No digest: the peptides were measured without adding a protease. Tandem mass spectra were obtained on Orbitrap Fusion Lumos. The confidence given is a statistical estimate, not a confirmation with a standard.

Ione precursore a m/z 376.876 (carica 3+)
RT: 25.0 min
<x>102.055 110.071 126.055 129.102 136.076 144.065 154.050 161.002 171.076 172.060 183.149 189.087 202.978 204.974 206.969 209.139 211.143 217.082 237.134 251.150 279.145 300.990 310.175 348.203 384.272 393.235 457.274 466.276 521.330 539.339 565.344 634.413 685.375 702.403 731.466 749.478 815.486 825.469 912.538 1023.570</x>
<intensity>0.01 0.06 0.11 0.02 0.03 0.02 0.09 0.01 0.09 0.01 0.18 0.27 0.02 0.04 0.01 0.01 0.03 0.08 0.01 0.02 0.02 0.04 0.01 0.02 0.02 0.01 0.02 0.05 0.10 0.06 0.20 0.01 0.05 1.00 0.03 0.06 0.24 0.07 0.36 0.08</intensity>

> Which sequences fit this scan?
SEPIHVRKY
Estimated confidence: near certain

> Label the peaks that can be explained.
102.055 (imm E) | 110.071 (imm H) | 136.076 (imm Y) | 183.149 (internal PI-28) | 189.087 (a2) | 209.139 (internal HV-28) | 211.143 (internal PI) | 217.082 (b2) | 237.134 (internal HV) | 251.150 (internal IH) | 310.175 (y2) | 348.203 (internal PIH) | 384.272 (internal VRK) | 393.235 (internal HVR) | 466.276 (y3) | 521.330 (internal HVRK) | 565.344 (y4) | 685.375 (y5-17) | 702.403 (y5) | 731.466 (internal PIHVRK) | 815.486 (y6) | 912.538 (y7) | 1023.570 (y8-18)